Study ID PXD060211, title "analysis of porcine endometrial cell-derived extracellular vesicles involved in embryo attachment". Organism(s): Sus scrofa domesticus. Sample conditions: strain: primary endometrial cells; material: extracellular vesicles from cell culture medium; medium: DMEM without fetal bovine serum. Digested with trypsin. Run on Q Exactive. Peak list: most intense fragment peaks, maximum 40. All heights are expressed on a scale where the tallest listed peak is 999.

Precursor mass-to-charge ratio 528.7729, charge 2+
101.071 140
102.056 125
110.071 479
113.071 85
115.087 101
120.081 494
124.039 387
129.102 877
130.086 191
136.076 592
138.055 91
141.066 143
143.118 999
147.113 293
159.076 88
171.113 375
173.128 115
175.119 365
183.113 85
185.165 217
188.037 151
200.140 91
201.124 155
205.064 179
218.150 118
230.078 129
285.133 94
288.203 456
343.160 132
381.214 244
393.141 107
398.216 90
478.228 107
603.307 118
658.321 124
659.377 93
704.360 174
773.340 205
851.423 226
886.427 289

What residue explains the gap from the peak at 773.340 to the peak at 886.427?
A difference of 113.087 is observed; it matches leucine or isoleucine (L/I), residue mass 113.084.

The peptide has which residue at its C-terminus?
It is lysine (K).

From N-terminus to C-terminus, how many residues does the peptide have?
9 amino acid residues.

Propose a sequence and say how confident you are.
AVLDNYYAK
Conf.: very high

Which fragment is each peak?
129.102 (y1-18), 130.086 (y1-17), 136.076 (immonium Y), 143.118 (a2), 147.113 (y1), 171.113 (b2), 200.140 (y2-18), 201.124 (y2-17), 218.150 (y2), 343.160 (LDN internal), 381.214 (y3), 393.141 (DNY internal), 658.321 (y5), 773.340 (y6), 886.427 (y7)

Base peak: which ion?
m/z 143.118: a2, the first 2 residues (AV), charge 1+, minus CO.

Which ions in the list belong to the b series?
b2.

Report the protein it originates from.
N-acetyllactosaminide alpha-1,3-galactosyltransferase (GGTA1, P50127), residues 119 to 127.